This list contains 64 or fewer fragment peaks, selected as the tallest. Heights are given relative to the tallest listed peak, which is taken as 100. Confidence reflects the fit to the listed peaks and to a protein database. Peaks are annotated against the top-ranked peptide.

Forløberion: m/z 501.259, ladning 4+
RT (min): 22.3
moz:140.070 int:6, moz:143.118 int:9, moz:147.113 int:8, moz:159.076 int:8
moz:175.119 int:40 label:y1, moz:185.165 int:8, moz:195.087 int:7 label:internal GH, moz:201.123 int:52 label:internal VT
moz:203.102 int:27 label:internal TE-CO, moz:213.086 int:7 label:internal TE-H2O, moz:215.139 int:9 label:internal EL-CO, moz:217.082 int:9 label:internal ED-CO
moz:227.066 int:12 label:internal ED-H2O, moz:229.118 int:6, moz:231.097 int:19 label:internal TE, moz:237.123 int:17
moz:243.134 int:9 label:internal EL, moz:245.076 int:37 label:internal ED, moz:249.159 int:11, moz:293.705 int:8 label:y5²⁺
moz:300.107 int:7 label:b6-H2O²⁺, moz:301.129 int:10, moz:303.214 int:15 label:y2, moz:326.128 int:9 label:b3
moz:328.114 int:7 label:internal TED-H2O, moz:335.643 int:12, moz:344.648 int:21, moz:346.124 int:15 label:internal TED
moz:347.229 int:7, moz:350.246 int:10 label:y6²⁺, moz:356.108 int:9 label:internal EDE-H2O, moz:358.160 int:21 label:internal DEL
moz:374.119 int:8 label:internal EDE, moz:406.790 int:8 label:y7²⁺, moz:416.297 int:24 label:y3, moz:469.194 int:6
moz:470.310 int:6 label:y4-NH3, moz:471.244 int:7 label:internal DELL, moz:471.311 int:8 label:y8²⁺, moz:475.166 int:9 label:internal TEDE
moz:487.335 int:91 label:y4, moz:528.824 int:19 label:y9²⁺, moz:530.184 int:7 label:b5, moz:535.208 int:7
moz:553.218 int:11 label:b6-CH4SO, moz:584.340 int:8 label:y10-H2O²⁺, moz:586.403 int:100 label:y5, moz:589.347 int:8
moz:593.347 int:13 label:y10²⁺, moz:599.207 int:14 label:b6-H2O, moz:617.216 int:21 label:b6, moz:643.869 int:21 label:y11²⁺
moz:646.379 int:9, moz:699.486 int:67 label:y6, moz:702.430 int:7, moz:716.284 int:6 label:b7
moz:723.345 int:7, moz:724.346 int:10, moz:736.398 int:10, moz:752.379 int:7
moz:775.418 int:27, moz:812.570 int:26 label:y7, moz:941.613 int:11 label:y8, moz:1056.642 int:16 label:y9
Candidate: MGHM(ox)GSVTEDELLVALKR
Confidence: 90%
Not ruled out: M(ox)GHMGSVTEDELLVALKR - 5%
Positional isomers that this scan does not fully resolve.
Mods: oxidation on M4
Molecular formula: C84H144N24O28S2
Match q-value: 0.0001
Source protein: Alanine--glyoxylate aminotransferase 1 (COPRO5265_1352, B5Y5X4)
Residues: 335-352
Order taken from the database: M1-H3, M4-G5

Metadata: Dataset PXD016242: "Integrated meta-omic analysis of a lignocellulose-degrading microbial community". The enzyme used for digestion was trypsin. Fragmentation was carried out by HCD, with Q Exactive as the instrument.